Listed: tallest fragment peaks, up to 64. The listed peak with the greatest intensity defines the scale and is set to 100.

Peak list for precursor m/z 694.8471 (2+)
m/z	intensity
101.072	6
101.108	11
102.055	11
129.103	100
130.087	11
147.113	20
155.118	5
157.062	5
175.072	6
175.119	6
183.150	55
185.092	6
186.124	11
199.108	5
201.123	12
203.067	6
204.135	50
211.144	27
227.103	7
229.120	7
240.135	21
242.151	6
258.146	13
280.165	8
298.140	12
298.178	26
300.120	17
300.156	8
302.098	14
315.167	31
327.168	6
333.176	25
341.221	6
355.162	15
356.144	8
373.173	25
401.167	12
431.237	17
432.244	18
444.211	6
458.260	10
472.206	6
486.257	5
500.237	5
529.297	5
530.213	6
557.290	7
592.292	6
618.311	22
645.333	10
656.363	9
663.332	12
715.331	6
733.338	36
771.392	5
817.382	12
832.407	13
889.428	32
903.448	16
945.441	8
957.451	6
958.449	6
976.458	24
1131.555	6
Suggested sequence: SDPLSPEASTQEK
Reliability: 90%
Alternative assignments: none
Formula: C57H93N15O25; Share of listed intensity explained: 31%; Protein match: Very long-chain specific acyl-CoA dehydrogenase, mitochondrial (ACADVL, A0ABI7XNW4); Measured neutral mass: 1387.680 Da; Residues the ladder does not order: S1-D2, P6-E7, S9-E12
Fragment assignments: 101.072 immonium Q | 101.108 immonium K | 102.055 immonium E | 129.103 y1-H2O | 130.087 y1-NH3 | 147.113 y1 | 175.072 a2 | 203.067 b2 | 258.146 y2-H2O | 300.120 b3 | 500.237 b5 | 592.292 y5 | 663.332 y6 | 889.428 y8 | 958.449 y9-H2O | 976.458 y9

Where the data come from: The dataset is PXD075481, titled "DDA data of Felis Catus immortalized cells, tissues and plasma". Sample from Felis catus. Experimental condition: material: brain tissue; health: healthy. Proteins were digested with trypsin. Acquisition details: instrument Q Exactive HF, fragmentation HCD.